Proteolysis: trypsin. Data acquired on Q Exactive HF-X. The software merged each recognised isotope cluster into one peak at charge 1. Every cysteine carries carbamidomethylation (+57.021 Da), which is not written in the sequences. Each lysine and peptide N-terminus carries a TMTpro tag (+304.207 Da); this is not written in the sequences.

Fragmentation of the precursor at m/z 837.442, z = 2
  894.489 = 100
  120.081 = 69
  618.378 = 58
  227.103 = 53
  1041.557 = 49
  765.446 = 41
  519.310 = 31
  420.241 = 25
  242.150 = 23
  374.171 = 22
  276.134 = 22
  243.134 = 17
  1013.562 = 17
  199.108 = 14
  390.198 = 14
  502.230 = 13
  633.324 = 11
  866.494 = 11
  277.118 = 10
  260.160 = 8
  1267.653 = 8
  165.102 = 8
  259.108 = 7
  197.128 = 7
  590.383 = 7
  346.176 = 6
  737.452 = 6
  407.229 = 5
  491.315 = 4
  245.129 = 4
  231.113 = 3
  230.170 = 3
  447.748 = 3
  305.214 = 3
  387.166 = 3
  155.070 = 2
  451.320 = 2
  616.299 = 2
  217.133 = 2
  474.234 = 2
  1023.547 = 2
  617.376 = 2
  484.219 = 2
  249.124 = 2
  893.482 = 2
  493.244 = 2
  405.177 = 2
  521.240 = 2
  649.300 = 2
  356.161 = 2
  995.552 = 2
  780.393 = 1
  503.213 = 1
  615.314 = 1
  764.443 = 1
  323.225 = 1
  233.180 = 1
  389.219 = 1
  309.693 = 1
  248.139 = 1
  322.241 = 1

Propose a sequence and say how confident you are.
DVVFEFPEFQL (confidence 99%)

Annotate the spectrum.
mz,ion
120.081,F immonium
199.108,int(PE-CO)
217.133,int(FP-CO)
227.103,int(PE)
242.150,y2-H2O
243.134,y2-NH3
245.129,int(FP)
248.139,int(FQ-CO)
249.124,int(FE-CO)
259.108,int(FE-H2O)
260.160,y2
276.134,int(FQ)
277.118,int(FE)
305.214,tag ion
356.161,int(EFP-H2O)
374.171,int(EFP)
387.166,int(EFQ-H2O)
389.219,y3-H2O
390.198,y3-NH3
405.177,int(EFQ)
407.229,y3
420.241,b1
491.315,a2
502.230,int(PEFQ)
503.213,int(EFPE)
519.310,b2
521.240,int(FEFP)
590.383,a3
615.314,y5-H2O
616.299,y5-NH3
618.378,b3
633.324,y5
737.452,a4
765.446,b4
780.393,y6
866.494,a5
894.489,b5
1013.562,a6
1023.547,b6-H2O
1041.557,b6
1267.653,b8

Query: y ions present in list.
y2, y3, y5 and y6.

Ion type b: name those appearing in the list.
b1, b2, b3, b4, b5, b6 and b8.